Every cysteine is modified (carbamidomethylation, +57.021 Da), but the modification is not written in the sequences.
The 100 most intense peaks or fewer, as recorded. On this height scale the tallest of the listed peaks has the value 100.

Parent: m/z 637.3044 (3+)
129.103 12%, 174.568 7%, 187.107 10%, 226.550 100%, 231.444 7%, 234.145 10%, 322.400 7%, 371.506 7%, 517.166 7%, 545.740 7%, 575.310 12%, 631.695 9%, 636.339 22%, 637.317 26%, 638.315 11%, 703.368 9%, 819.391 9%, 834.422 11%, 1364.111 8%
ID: VSM(+15.99)KEVEEQMQNVQSK (prob. 90%)
Modifications: oxidation on M3; Chemical formula: C77H132N22O30S2; Precursor mass error: -0.4 ppm; Matched intensity: 25%; Bonds covered: 6 of 15; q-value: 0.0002; Precursor neutral mass: 1908.891 Da; Order not shown by the fragments: V1-S2, M3-E7, E8-Q9, N12-Q14, S15-K16
Assigned peaks: [(129.10, "y(1)-H2O"), (187.11, "b(2)"), (234.15, "y(2)"), (575.31, "y(5)"), (703.37, "y(6)"), (819.39, "b(7)"), (834.42, "y(7)")]

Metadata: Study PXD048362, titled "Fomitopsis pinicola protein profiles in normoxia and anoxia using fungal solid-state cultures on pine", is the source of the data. Sample source (organism): Fomitopsis pinicola. Digested with trypsin. Acquisition instrument: Orbitrap Exploris 480.